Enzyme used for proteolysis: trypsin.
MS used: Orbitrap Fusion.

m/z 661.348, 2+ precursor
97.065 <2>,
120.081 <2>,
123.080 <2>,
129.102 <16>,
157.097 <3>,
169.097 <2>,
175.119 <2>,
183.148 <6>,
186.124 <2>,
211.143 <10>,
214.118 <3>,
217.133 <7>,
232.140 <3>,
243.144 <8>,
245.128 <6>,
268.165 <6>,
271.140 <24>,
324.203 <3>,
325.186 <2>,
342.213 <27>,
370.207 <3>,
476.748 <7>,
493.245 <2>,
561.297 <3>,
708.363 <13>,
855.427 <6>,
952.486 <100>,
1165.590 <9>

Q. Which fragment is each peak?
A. [(120.08, "immonium F"), (129.10, "a2+"), (157.10, "b2+"), (175.12, "y1+"), (186.12, "a3+"), (214.12, "b3+"), (217.13, "int(PF-CO)"), (232.14, "y2+"), (243.14, "a4+"), (245.13, "int(PF)"), (271.14, "b4+"), (342.21, "a5+"), (370.21, "b5+"), (476.75, "y8++"), (493.25, "int(PFFT)"), (561.30, "y5+"), (708.36, "y6+"), (855.43, "y7+"), (952.49, "y8+"), (1165.59, "y11+")]

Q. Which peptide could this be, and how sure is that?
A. GVGGVPFFTVEGR
ID confidence: confident

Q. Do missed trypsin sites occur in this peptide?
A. Zero missed sites.

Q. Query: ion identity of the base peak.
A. The peak at m/z 952.486 belongs to y8+, i.e. the last 8 residues (PFFTVEGR), charge 1+.

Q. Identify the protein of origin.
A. DSBA-like thioredoxin domain-containing protein (CHLRE_12g553700v5, A0A2K3D5Y7), residues 181 to 193.

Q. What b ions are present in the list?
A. b2, b3, b4 and b5.